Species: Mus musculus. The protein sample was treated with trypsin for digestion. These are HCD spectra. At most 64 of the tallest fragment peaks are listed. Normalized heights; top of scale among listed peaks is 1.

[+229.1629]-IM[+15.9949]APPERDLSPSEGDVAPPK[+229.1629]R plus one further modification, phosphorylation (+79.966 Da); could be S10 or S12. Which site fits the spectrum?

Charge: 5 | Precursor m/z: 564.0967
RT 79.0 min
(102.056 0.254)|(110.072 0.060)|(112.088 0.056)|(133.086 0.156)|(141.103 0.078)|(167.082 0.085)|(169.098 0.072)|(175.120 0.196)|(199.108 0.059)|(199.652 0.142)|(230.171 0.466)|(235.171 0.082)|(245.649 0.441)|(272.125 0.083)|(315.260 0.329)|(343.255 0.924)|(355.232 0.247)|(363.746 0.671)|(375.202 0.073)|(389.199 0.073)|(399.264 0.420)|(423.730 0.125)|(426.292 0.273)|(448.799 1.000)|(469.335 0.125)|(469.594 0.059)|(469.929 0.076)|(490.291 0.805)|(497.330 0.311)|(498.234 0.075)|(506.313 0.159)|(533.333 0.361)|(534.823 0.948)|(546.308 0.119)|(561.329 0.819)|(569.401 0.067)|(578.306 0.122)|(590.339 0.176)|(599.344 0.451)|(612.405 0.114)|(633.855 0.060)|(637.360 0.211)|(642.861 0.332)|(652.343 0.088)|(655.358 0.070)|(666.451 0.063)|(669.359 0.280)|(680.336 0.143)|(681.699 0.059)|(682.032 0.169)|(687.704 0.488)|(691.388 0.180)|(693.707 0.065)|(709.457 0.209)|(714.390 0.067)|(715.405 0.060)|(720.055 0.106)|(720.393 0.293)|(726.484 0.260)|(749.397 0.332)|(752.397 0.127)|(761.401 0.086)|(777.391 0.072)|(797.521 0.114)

S10 accounts for y10²⁺ at 642.861 and y11²⁺ at 691.388, which S12 cannot do. The residue carrying it is S10: [+229.1629]-IM[+15.9949]APPERDLS[+79.9663]PSEGDVAPPK[+229.1629]R.

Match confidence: secure, 99%
What each peak is: {"102.056": "imm E", "112.088": "imm R-NH3", "141.103": "int AP-CO", "169.098": "int AP", "175.120": "y1", "230.171": "intact tag", "272.125": "int GDV", "315.260": "a1", "343.255": "b1", "355.232": "y4-NH3²⁺", "363.746": "y4²⁺", "399.264": "y5²⁺", "426.292": "b2-CH4SO", "448.799": "y6²⁺", "490.291": "b2", "497.330": "b3-CH4SO", "498.234": "int PERD", "506.313": "y7²⁺", "533.333": "a3", "534.823": "y8²⁺", "561.329": "b3", "578.306": "b8²⁺", "590.339": "y9-H2O²⁺", "599.344": "y9²⁺", "612.405": "y3-NH3", "633.855": "y10-H2O²⁺", "642.861": "y10²⁺", "669.359": "b10-H3PO4²⁺", "691.388": "y11²⁺", "709.457": "y4-NH3", "726.484": "y4", "761.401": "b12-H3PO4²⁺", "797.521": "y5"}